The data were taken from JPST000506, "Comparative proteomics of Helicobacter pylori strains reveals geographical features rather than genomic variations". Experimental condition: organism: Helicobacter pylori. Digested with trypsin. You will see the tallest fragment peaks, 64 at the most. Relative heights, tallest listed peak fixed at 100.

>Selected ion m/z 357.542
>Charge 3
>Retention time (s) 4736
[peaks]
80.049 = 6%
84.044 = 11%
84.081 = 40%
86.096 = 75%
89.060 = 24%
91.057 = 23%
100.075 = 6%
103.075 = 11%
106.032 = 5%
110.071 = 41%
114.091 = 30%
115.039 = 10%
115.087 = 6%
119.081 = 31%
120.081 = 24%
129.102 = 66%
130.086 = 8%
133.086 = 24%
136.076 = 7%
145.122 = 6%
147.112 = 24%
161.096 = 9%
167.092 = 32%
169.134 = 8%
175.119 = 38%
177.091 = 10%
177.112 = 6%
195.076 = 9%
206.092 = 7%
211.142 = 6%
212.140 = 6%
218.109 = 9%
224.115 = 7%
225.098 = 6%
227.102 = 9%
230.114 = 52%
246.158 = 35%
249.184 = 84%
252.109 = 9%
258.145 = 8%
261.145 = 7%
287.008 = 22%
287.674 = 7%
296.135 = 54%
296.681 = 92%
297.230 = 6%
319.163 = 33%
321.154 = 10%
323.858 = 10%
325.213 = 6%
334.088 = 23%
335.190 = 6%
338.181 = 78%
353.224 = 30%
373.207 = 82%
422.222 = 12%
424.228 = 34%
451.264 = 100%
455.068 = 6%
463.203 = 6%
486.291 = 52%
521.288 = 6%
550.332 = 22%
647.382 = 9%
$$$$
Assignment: TH[+57.0215]KPVIYR
Confidence: 55%
Next best: [+57.0215]-THKPVIYR [20%]
Fragment matches (best match):
* 175.119 = y1
* 338.181 = y2
* 451.264 = y3
* 550.332 = y4
* 647.382 = y5
* 323.858 = y7³⁺
* 296.135 = b2
* 424.228 = b3
* 521.288 = b4
* 261.145 = b4²⁺
* 321.154 = y2-NH3
* 84.081 = immonium K-NH3
* 86.096 = immonium L/I
* 110.071 = immonium H
* 136.076 = immonium Y